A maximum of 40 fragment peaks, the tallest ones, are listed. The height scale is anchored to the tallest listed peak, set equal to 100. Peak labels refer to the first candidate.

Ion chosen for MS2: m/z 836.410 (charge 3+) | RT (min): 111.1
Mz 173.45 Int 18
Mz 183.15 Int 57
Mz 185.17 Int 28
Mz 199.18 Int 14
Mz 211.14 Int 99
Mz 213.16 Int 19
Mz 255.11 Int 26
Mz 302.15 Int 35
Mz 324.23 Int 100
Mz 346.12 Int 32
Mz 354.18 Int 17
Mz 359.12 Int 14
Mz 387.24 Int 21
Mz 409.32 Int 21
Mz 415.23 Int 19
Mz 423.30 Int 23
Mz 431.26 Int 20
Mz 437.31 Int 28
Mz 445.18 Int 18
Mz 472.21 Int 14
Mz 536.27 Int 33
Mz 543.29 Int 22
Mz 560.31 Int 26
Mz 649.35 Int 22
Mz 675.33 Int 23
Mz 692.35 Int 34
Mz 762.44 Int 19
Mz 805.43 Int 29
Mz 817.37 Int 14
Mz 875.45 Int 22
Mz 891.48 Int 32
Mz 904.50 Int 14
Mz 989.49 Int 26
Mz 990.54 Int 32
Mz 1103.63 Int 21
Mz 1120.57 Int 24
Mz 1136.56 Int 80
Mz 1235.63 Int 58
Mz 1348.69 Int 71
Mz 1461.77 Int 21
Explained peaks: 692.35 y6, 805.43 y7, 904.50 y8, 1120.57 y10, 346.12 b3, 445.18 b4, 817.37 b8, 302.15 internal PGF, 415.23 internal PGFI, 543.29 internal PGFIQ
Top hit: ANC(cam)VAPGFIQTPMTDVLSEDTIK
Assignment confidence: strong
Modifications: carbamidomethylation on C3
Elemental formula: C108H175N27O37S2
Theoretical neutral mass: 2506.2084 Da
Bond coverage: 7 of 22
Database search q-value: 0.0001
Protein: 3-oxoacyl-[acyl-carrier-protein] reductase (fabG, D5RE93)
Protein's organism: Fusobacterium nucleatum
Order taken from the database: A1-C3, A5-F8, I9-M13, T14-D15, S18-K23
Probable second peptide in the scan: LPIIVFNSLDEGNLK/2 at m/z 836.47, with 211.14 b2, 324.23 b3, 431.26 y4, 437.31 b4, 560.31 y5, 675.33 y6, 875.45 y8, 989.49 y9, 1136.56 y10, 1235.63 y11

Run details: Organism of origin: Fusobacterium nucleatum subsp. nucleatum ATCC 23726. Digestion: trypsin. Instrument: Orbitrap Fusion (fragmentation by HCD).